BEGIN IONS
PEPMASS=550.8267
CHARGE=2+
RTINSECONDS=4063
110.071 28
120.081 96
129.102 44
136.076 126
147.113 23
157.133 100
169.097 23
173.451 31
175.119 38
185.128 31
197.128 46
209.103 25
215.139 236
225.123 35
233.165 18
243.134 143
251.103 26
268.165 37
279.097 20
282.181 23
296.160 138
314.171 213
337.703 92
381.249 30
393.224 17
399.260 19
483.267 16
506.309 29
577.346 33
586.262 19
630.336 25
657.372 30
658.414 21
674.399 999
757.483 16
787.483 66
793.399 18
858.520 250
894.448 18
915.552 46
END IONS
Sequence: EIAIPALFAR
Match confidence: very strong, 99%
PTMs: none
Formula: C52H85N13O13
Theoretical neutral mass: 1099.6390 Da
Error: -0.1 ppm
Bonds covered: 7 of 9
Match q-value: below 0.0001
Protein: Endonuclease III (SMUL_2249, A0AA86APJ0)
Protein positions: 186-195
Observed mass: 1099.639 Da
Fragment assignments: imm F = 120.081, internal IA-CO = 157.133, internal PA = 169.097, y(1) = 175.119, internal IA = 185.128, a(2) = 215.139, b(2)-H2O = 225.123, b(2) = 243.134, internal AIP = 282.181, b(3)-H2O = 296.160, b(3) = 314.171, y(6) 2+ = 337.703, y(3) = 393.224, y(4) = 506.309, y(5) = 577.346, y(6)-NH3 = 657.372, y(6) = 674.399, y(7) = 787.483, y(8) = 858.520

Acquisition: Organisms in this study: Sulfurospirillum multivorans and Sulfurospirillum cavolei NBRC 109482. Conditions of this sample: material: cells; extract: crude extract, short SDS gel cleanup. The protease used was trypsin. Instrument: Orbitrap Fusion (fragmentation by HCD).